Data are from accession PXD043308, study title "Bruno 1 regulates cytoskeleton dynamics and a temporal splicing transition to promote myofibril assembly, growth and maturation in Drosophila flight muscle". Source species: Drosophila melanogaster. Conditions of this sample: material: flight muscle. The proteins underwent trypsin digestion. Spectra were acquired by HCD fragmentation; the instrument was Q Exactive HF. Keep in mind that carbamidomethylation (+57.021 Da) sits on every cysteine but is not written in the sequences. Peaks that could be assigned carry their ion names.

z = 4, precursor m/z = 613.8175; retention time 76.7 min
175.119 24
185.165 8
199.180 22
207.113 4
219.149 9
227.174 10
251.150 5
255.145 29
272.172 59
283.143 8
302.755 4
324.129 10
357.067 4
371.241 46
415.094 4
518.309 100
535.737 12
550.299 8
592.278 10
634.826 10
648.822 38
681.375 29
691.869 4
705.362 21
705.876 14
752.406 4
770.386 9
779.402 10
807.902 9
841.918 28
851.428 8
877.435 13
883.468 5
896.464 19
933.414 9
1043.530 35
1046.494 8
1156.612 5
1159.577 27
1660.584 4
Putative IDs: unidentified
Neutral mass: 2451.241 Da